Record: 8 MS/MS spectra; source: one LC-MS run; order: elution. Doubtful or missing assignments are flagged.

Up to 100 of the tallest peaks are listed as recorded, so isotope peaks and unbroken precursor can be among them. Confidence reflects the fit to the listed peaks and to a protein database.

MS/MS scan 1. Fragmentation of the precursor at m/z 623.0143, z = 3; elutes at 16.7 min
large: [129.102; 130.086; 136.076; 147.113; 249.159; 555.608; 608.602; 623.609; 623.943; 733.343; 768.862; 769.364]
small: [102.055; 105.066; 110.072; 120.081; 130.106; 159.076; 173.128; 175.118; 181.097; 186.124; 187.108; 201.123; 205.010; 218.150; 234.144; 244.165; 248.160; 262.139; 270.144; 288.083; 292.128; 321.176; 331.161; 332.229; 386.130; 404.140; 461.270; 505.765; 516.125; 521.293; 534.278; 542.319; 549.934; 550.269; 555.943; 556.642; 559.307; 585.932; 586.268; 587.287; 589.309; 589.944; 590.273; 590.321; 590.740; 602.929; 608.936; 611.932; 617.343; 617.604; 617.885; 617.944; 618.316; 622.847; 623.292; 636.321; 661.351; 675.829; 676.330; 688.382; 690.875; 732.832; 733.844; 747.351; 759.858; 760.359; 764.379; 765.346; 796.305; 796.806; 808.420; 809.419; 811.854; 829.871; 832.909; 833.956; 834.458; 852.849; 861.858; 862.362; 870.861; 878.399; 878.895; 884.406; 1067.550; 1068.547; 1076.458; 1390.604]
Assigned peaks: y1+ +K (147.11), y2+ +T (248.16), y9++ (505.77), y10+ +G (1067.55), y10++ (534.28), y13++ +TVI (690.88), y15++ +TK[+57.0215] (833.96), b2+ +TV (201.12), y1-H2O+ (129.10), y1-NH3+ (130.09), a2+ (173.13), precursor-NH3+++ (617.34), immonium E (102.06), immonium H (110.07), y1-H2O+ isotope (130.11), y15++ isotope (834.46), y10+ isotope (1068.55)
Candidate peptides: {"TVTK[+57.0215]TVIGPDGHKEVTK": "75%"}

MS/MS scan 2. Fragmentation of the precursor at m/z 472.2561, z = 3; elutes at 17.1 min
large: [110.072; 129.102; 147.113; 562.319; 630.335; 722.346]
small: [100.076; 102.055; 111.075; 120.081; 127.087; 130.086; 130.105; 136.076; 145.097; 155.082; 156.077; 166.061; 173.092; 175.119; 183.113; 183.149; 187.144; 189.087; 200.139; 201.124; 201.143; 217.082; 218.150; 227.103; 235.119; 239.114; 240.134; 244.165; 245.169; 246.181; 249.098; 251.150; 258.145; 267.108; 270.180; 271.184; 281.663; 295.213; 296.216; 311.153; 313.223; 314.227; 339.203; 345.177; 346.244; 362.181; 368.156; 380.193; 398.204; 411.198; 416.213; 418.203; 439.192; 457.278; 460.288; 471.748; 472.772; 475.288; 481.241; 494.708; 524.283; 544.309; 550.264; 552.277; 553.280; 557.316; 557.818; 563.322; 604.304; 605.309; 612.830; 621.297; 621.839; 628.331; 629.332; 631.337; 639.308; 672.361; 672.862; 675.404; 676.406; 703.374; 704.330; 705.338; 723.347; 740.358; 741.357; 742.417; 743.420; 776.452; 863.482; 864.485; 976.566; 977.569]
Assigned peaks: y1+ +K (147.11), y2+ +A (218.15), y3+ +K (346.24), y4+ +E (475.29), y5+ +S (562.32), y5++ (281.66), y6+ +L (675.40), y7+ +T (776.45), y8+ +S (863.48), y9+ +L (976.57), y10++ +H (557.32), y11++ +E (621.84), y12++ +T (672.36), b2+ +AT (173.09), b4+ +EH (439.19), b5+ +L (552.28), b6+ +S (639.31), b7+ +T (740.36), y1-H2O+ (129.10), y1-NH3+ (130.09), y2-H2O+ (200.14), y2-NH3+ (201.12), y4-H2O+ (457.28), y5-H2O+ (544.31), y11-H2O++ (612.83), b2-H2O+ (155.08), b6-H2O+ (621.30), b6-H2O++ (311.15), b7-H2O+ (722.35), a2+ (145.10), a4+ (411.20), a5+ (524.28), int. ST (189.09), int. SE (217.08), int. EH-CO (239.11), int. EK-H2O (240.13), int. EH-H2O (249.10), int. HL (251.15), int. EK (258.15), int. EH (267.11), int. SEK (345.18), int. EHL-H2O (362.18), int. TEH (368.16), int. EHL (380.19), int. SEKA (416.21), int. TEHL (481.24), immonium E (102.06), immonium H (110.07), immonium H isotope (111.08), y1-H2O+ isotope (130.11), y2-H2O+ isotope (201.14), b5+ isotope (553.28), y10++ isotope (557.82), y5+ isotope (563.32), y12++ isotope (672.86), y6+ isotope (676.41), b7-H2O+ isotope (723.35), b7+ isotope (741.36), y8+ isotope (864.49), y9+ isotope (977.57)
Candidate peptides: {"ATEHLSTLSEKAK": "99%"}
Mods: none | Elemental formula: C60H103N17O22 | Intensity explained: 71% | Organism: Homo sapiens

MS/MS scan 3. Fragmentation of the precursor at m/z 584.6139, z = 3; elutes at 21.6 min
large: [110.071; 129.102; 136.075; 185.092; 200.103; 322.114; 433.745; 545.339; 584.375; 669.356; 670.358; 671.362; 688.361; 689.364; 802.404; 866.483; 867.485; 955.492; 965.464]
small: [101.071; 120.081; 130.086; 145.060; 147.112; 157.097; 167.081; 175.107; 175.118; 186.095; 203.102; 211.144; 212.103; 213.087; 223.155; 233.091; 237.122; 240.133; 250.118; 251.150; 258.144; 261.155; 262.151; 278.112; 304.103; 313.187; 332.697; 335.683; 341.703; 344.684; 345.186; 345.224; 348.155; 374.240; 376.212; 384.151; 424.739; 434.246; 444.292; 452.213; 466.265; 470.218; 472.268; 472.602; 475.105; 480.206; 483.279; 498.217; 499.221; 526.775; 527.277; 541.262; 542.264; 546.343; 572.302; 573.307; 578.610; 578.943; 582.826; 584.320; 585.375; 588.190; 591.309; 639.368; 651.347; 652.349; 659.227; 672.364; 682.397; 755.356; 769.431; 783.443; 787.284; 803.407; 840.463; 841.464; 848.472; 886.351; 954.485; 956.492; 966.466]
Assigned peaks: y1+ +R (175.12), y3+ +VA (345.22), y4+ +V (444.29), y5+ +T (545.34), y6+ +H (682.40), y6++ (341.70), y7+ +S (769.43), y8+ +P (866.48), y8++ (433.75), y9++ +V (483.28), y11++ +AQ (582.83), y12++ +L (639.37), y13+++ +H (472.27), b3+ +DC[+119.0041]H (475.11), b4+ +L (588.19), b5+ +A (659.23), b6+ +Q (787.28), b7+ +V (886.35), y6-H2O++ (332.70), y7-H2O++ (376.21), y8-H2O+ (848.47), y8-H2O++ (424.74), precursor-H2O+++ (578.61), int. LAQ (313.19), immonium Q (101.07), immonium H (110.07), y8++ isotope (434.25), y13+++ isotope (472.60), y5+ isotope (546.34), precursor-H2O+++ isotope (578.94), y8+ isotope (867.49)
Candidate peptides: {"DC[+119.0041]HLAQVPSHTVVAR": "85%"}
Mods: cysteinylation on C2 | Elemental formula: C72H118N24O23S2 | Intensity explained: 33% | Organism: Homo sapiens

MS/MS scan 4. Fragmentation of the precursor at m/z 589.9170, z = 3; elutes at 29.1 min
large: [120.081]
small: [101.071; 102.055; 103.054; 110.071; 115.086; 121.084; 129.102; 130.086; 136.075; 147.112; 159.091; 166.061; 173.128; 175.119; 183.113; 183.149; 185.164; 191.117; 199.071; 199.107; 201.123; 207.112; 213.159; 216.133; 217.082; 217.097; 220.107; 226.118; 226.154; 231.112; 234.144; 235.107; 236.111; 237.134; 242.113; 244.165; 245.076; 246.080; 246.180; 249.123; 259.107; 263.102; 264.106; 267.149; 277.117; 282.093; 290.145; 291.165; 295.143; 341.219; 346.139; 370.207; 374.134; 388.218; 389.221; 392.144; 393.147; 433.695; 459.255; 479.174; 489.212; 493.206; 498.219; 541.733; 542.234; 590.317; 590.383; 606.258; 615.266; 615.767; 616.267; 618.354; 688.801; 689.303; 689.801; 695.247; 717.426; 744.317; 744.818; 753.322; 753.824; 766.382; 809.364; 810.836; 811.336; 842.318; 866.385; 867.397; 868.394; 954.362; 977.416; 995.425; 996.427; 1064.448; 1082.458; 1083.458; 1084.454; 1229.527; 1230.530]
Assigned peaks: y1+ +K (147.11), y7+ (809.36), y8+ +G (866.39), y8++ (433.70), y9+ +E (995.43), y9++ (498.22), y10+ +S (1082.46), y10++ (541.73), y11+ +F (1229.53), y11++ (615.27), y12++ +F (688.80), y13++ +E (753.32), y14++ +D (810.84), b2+ +FD (263.10), b3+ +E (392.14), y1-H2O+ (129.10), y1-NH3+ (130.09), y9-H2O+ (977.42), y9-H2O++ (489.21), y10-H2O+ (1064.45), y11-H2O++ (606.26), y13-H2O++ (744.32), b3-H2O+ (374.13), a2+ (235.11), int. SE-H2O (199.07), int. SK (216.13), int. SE (217.08), int. APG (226.12), int. PGS (242.11), int. DE (245.08), int. EF-CO (249.12), int. EF-H2O (259.11), int. FF-CO (267.15), int. EF (277.12), int. FF (295.14), int. PGSK (370.21), immonium E (102.06), immonium F (120.08), immonium F isotope (121.08), a2+ isotope (236.11), int. DE isotope (246.08), b2+ isotope (264.11), b3+ isotope (393.15), y10++ isotope (542.23), y11++ isotope (615.77), y11++ 2nd isotope (616.27), y12++ isotope (689.30), y12++ 2nd isotope (689.80), y13-H2O++ isotope (744.82), y13++ isotope (753.82), y14++ isotope (811.34), y9+ isotope (996.43), y10+ isotope (1083.46), y10+ 2nd isotope (1084.45), y11+ isotope (1230.53)
Candidate peptides: {"FDEFFSEGC[+119.0041]APGSKK": "85%"}
Mods: cysteinylation on C9 | Elemental formula: C77H110N18O26S2 | Intensity explained: 71% | Organism: Homo sapiens

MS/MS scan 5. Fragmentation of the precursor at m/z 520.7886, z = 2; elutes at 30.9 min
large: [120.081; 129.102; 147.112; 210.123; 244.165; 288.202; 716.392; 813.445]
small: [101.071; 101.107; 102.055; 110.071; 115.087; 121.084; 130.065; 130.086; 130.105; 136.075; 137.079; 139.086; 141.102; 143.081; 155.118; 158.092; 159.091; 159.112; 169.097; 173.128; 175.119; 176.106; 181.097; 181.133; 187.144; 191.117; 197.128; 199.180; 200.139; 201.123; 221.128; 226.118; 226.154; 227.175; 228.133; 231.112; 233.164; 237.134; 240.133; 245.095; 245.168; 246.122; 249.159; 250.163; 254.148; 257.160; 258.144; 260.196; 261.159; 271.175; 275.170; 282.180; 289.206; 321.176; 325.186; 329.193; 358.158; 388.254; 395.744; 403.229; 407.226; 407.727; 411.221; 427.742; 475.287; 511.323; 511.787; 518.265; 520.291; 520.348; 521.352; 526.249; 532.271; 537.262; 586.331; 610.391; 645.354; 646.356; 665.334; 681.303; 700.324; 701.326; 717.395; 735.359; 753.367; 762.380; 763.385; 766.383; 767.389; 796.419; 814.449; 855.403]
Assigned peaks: y1+ +R (175.12), y2+ +L (288.20), y3+ +D (403.23), y4+ +E (532.27), y5+ +L (645.35), y6+ +A (716.39), y7+ +P (813.45), y7++ (407.23), b2+ +[+27.9949]-AK (228.13), b3+ +P (325.19), y1-NH3+ (158.09), y2-NH3+ (271.18), y7-NH3+ (796.42), b2-H2O+ (210.12), b7-H2O+ (735.36), a2+ (200.14), precursor-H2O++ (511.79), int. PAL (282.18), int. LED (358.16), int. PALE (411.22), int. PALED (526.25), immonium K (101.11), immonium E (102.06), y2+ isotope (289.21), y7++ isotope (407.73), y5+ isotope (646.36), y6+ isotope (717.40), y7+ isotope (814.45)
Candidate peptides: {"[+27.9949]-AKPALEDLR": "65%", "AK[+27.9949]PALEDLR": "25%"}
Same sequence; the site is what is uncertain.
Organism: Homo sapiens

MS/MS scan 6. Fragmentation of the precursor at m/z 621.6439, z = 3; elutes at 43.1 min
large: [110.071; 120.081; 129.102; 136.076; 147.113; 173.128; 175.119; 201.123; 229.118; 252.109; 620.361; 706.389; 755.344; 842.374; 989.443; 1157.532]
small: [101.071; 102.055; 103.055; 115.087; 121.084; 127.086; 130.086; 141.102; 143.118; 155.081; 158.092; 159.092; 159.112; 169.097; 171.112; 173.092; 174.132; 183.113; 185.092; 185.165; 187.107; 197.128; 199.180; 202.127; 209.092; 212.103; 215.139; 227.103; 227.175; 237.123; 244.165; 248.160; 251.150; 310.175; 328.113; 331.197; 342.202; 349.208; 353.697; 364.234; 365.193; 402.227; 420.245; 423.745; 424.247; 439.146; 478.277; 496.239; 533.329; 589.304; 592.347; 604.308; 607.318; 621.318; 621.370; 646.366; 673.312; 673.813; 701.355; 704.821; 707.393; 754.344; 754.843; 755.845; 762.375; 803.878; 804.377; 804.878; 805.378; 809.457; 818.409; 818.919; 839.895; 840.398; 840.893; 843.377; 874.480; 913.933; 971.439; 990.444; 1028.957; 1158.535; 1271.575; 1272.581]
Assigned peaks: y1+ +K (147.11), y2+ +T (248.16), y3+ +T (349.21), y4+ +A (420.25), y5+ +L (533.33), y7+ +C[+119.0041]S (842.37), y8+ +F (989.44), y10+ +PA (1157.53), y11+ +N (1271.58), y12++ +H (704.82), b2+ +VE (229.12), b3+ +L (342.20), b5+ +LH (592.35), b6+ +N (706.39), b6++ (353.70), b7++ +P (402.23), b8+ +A (874.48), y1-H2O+ (129.10), y1-NH3+ (130.09), y3-H2O+ (331.20), y8-H2O+ (971.44), a2+ (201.12), int. PA-CO (141.10), int. AT-H2O (155.08), int. PA (169.10), int. AT (173.09), int. LL-CO (199.18), int. NP (212.10), int. LL (227.18), int. LH (251.15), int. HN (252.11), int. LLH (364.23), int. LHN (365.19), int. LLHN (478.28), immonium E (102.06), immonium H (110.07), immonium F (120.08), immonium F isotope (121.08), a2+ isotope (202.13), b6+ isotope (707.39), y7+ isotope (843.38), y8+ isotope (990.44), y10+ isotope (1158.54), y11+ isotope (1272.58)
Candidate peptides: {"VELLHNPAFC[+119.0041]SLATTK": "85%"}
Mods: cysteinylation on C10 | Elemental formula: C81H131N21O25S2 | Intensity explained: 58% | Organism: Homo sapiens

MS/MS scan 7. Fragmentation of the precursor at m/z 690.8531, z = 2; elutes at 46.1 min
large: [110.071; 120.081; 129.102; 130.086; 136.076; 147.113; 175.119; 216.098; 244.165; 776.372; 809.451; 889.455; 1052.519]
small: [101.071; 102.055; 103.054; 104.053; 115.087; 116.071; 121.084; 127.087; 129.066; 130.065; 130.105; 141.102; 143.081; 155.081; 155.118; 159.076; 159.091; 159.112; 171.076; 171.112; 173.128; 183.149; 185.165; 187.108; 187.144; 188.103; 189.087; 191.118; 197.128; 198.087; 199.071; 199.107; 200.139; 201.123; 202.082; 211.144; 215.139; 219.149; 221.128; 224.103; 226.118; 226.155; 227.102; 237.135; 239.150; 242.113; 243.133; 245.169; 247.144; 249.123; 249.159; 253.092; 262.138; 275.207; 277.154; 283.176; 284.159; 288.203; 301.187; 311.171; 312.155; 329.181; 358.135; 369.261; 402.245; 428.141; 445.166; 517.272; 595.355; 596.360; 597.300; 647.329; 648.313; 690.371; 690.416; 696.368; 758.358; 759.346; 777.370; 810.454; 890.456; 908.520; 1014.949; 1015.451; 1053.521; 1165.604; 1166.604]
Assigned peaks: y1+ +R (175.12), y2+ +L (288.20), y4+ +NS[+27.9949] (517.27), y5+ +M (648.31), y6+ +Q (776.37), y7+ +L (889.46), y8+ +Y (1052.52), y9+ +L (1165.60), b2+ +NT (216.10), b3+ +L (329.18), y6-H2O+ (758.36), y6-NH3+ (759.35), b2-H2O+ (198.09), b2-NH3+ (199.07), b3-H2O+ (311.17), b3-NH3+ (312.16), a2+ (188.10), a3+ (301.19), immonium Q (101.07), immonium M (104.05), immonium Y (136.08), y6+ isotope (777.37), y7+ isotope (890.46), y8+ isotope (1053.52), y9+ isotope (1166.60)
Candidate peptides: {"NTLYLQMNS[+27.9949]LR": "85%"}
Mods: formylation on S9 | Elemental formula: C59H97N17O19S | Intensity explained: 37%

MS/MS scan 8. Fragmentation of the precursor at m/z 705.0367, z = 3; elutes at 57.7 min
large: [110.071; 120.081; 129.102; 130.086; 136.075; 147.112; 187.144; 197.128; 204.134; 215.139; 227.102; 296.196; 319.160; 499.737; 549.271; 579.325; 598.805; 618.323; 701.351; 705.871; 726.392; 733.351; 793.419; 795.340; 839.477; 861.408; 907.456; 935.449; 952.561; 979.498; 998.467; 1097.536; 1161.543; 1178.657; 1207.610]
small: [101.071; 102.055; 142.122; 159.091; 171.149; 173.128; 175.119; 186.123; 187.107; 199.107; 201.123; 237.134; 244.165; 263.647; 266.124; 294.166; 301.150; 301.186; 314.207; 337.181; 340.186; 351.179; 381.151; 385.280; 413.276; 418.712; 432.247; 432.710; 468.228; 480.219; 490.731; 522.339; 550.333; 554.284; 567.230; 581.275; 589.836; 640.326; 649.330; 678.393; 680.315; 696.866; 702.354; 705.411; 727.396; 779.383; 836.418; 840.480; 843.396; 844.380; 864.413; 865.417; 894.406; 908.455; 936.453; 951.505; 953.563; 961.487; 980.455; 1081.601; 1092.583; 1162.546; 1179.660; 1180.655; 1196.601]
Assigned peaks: y1+ +R (175.12), y4+ +FAK[+58.0055] (579.33), y5+ +F (726.39), y6+ +L (839.48), y7+ +L (952.56), y8+ +E (1081.60), y9+ +P (1178.66), y9++ (589.84), b2+ +RH (294.17), b4+ +PY (554.28), b5+ +F (701.35), b5++ (351.18), b6+ +Y (864.41), b6++ (432.71), b7+ +A (935.45), b7++ (468.23), b9+ +PE (1161.54), b9++ (581.28), b3-H2O++ (187.11), b15-NH3++ (961.49), a6+ (836.42), a7+ (907.46), int. PEL (340.19), immonium E (102.06), immonium H (110.07), immonium F (120.08), immonium Y (136.08), b5+ isotope (702.35), y5+ isotope (727.40), y6+ isotope (840.48), b6+ isotope (865.42), a7+ isotope (908.46), b7+ isotope (936.45), y7+ isotope (953.56), b9+ isotope (1162.55), y9+ isotope (1179.66), y9+ 2nd isotope (1180.66)
Candidate peptides: {"RHPYFYAPELLFFAK[+58.0055]R": "70%"}

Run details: Organisms in this study: Homo sapiens and Mycobacterium tuberculosis H37Rv. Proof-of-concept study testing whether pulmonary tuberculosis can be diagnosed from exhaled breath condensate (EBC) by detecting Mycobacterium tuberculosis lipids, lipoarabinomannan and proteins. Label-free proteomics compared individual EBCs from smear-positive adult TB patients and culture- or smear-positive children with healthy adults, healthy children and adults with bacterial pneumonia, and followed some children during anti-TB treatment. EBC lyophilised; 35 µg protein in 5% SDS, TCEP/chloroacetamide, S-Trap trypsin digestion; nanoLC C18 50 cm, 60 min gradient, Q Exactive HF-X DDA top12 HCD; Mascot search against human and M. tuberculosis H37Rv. Recorded for this sample: material: exhaled breath condensate; extract: total protein, trypsin digest. Proteolysis was carried out with trypsin. Run on Q Exactive HF-X.